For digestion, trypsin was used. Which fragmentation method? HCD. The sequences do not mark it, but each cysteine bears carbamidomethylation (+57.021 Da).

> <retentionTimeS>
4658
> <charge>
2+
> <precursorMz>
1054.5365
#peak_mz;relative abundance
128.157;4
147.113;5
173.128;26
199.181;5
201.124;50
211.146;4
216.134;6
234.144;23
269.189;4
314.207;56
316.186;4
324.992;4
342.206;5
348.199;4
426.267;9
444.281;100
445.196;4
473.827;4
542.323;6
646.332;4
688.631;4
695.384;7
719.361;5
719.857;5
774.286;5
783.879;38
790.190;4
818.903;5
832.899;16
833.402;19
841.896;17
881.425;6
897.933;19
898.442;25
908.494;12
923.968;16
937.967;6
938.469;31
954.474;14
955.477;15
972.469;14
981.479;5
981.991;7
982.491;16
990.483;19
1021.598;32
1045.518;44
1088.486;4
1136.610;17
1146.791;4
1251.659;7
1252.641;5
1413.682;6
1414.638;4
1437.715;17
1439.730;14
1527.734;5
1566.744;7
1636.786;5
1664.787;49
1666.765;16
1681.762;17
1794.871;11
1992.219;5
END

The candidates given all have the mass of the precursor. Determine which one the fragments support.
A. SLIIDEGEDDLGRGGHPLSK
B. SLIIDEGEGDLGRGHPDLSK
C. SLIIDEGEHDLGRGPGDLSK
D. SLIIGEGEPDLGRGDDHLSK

A - SLIIDEGEDDLGRGGHPLSK. Matches (b and y ions) = 27 for A, 17 for B, 17 for C and 12 for D.

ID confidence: firm
Fragment assignments:
147.113 y1
173.128 a2
201.124 b2
211.146 int PL
216.134 y2-H2O
234.144 y2
314.207 b3
426.267 y4-H2O
444.281 y4
542.323 b5
695.384 y7
719.361 y14^2
719.857 y14^2+i
783.879 y15^2
832.899 b16^2
833.402 b16^2+i
881.425 b17^2
897.933 y17^2
898.442 y17^2+i
908.494 y9
937.967 b18^2
954.474 y18^2
972.469 b9
981.479 b19^2
1021.598 y10
1045.518 parent-H2O^2
1136.610 y11
1251.659 y12
1413.682 b13
1437.715 y14
1527.734 b15
1566.744 y15
1636.786 a16
1664.787 b16
1681.762 y16
1794.871 y17